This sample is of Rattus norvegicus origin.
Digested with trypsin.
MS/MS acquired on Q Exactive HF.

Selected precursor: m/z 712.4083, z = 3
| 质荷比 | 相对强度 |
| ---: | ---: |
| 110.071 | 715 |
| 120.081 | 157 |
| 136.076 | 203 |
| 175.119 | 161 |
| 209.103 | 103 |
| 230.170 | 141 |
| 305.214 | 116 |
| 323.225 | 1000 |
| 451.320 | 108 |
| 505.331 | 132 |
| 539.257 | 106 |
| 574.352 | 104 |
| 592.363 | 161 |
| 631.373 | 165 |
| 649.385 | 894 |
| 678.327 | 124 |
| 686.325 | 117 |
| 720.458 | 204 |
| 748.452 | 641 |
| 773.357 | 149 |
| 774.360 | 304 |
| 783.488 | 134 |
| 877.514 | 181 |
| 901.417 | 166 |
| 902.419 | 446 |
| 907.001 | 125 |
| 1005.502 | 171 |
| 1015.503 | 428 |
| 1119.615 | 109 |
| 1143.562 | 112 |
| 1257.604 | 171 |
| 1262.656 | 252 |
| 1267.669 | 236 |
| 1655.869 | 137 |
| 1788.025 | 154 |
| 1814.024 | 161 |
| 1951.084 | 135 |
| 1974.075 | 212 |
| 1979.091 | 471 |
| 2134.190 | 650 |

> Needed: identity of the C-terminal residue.
Arginine, symbol R.

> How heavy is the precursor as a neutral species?
Mass (neutral) 2134.203 Da, computed as (m/z − 1.00728) × 3.

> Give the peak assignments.
y1 +R = 175.12, b2 +(+304.21)-SI = 505.33, b3 +S = 592.36, b4 +G = 649.39, b5 +V = 748.45, b11 = 1814.02, b3-H2O = 574.35, b4-H2O = 631.37, a5 = 720.46, immonium F = 120.08, immonium Y = 136.08, intact tag = 305.21

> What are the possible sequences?
(+304.21)-SISGVYVQNK(+304.21)EFR [secure, 99%]